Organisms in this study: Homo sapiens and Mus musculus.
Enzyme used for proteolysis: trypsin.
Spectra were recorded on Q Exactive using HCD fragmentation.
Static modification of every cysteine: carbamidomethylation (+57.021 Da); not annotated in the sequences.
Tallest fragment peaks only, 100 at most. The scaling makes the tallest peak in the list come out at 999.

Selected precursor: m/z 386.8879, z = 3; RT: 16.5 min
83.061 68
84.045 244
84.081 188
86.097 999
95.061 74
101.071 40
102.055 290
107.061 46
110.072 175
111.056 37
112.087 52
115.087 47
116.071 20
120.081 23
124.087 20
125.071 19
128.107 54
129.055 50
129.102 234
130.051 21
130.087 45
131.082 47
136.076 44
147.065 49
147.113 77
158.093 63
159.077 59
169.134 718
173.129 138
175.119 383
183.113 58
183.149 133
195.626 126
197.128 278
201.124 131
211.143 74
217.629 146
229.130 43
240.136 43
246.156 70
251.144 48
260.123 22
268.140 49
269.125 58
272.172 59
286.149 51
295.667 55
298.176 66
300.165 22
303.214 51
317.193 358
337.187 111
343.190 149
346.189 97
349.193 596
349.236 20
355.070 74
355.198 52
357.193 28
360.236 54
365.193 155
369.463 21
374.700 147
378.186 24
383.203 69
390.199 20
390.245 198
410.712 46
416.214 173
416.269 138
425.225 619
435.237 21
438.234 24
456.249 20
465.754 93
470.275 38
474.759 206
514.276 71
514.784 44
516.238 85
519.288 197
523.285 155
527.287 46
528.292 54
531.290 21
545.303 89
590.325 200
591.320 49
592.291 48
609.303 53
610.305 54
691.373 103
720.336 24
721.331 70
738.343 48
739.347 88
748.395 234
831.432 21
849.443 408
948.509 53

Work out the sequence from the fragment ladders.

For the precursor at m/z 386.8879 in charge state 3+, the neutral mass is 1157.642 Da.

y ladder from the C-terminus, baseline water + proton = 19.018:
y1 175.119: +156.101 = R
y2 303.214: +128.095 = K
y3 390.245: +87.031 = S
y4 519.288: +129.043 = E
y5 590.325: +71.037 = A
y6 691.373: +101.048 = T
y7 748.395: +57.022 = G
y8 849.443: +101.048 = T
y9 948.509: +99.066 = V
From the last y ion to the whole peptide (MH+): 210.14 = a gap (could be L/I + P, in either order)

Reading, N- to C-terminus: (210.14 Da)VTGTAESKR (unresolved stretches are given as masses).

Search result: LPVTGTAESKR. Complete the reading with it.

210.14 Da is LP, whose residues add up to 210.137.
Calculated mass 1157.640 Da; observed 1157.642 Da.

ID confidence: 99%
Annotation:
m/z 84.045: immonium E-H2O
m/z 84.081: immonium K-NH3
m/z 86.097: immonium L/I
m/z 102.055: immonium E
m/z 112.087: immonium R-NH3
m/z 131.082: internal TG-CO
m/z 158.093: y1-NH3
m/z 159.077: internal TG
m/z 169.134: internal PV-CO
m/z 173.129: internal VT-CO
m/z 175.119: y1
m/z 183.113: internal VT-H2O
m/z 183.149: a2
m/z 195.626: y3^2+
m/z 197.128: internal PV
m/z 201.124: internal VT
m/z 211.143: b2
m/z 251.144: y4-H2O^2+
m/z 260.123: internal TGT
m/z 295.667: y5^2+
m/z 298.176: internal PVT
m/z 303.214: y2
m/z 337.187: y6-H2O^2+
m/z 346.189: y6^2+
m/z 349.193: y10^3+
m/z 355.198: internal PVTG
m/z 374.700: y7^2+
m/z 390.245: y3
m/z 416.214: internal AESK
m/z 425.225: y8^2+
m/z 465.754: y9-H2O^2+
m/z 474.759: y9^2+
m/z 514.276: y10-H2O^2+
m/z 519.288: y4
m/z 523.285: y10^2+
m/z 590.325: y5
m/z 691.373: y6
m/z 748.395: y7
m/z 831.432: y8-H2O
m/z 849.443: y8
m/z 948.509: y9